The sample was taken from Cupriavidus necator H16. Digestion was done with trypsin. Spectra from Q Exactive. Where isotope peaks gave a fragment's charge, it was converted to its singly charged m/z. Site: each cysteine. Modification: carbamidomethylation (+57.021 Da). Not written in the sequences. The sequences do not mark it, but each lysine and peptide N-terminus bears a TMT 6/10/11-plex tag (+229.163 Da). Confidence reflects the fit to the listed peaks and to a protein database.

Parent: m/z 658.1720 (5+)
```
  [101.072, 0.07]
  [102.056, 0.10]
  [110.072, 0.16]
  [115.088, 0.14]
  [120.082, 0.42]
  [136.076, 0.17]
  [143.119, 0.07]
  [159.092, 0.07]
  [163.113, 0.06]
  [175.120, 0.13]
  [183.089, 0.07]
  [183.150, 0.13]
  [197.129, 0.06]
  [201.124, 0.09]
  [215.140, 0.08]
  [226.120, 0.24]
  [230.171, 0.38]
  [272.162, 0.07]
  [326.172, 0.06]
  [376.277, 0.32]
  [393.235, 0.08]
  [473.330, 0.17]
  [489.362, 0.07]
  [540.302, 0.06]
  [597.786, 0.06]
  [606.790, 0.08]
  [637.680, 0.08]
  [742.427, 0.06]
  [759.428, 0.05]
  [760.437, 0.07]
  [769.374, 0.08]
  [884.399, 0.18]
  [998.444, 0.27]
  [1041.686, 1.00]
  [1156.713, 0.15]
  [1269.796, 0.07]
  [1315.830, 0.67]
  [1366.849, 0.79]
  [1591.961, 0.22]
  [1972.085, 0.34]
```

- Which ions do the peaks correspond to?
  101.072 imm. Q, 120.082 imm. F, 136.076 imm. Y, 197.129 int. VP, 201.124 int. TV, 215.140 int. LT, 226.120 int. PQ, 230.171 tag ion, 272.162 int. TVA, 326.172 int. PID, 376.277 y1+, 393.235 b1+, 473.330 y2+, 540.302 b2+, 769.374 b4+, 884.399 b5+, 998.444 b6+, 1041.686 y5+, 1156.713 y6+, 1269.796 y7+, 1366.849 y8+, 1591.961 y10+

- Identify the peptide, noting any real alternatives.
  YFNDDNLTVATLVPQPIDPNKPK
Match confidence: 0.99

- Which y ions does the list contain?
  y1, y2, y5, y6, y7, y8 and y10.

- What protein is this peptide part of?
  Insulinase family protein (H16_A0364, Q0KEQ6), residues 484 to 506.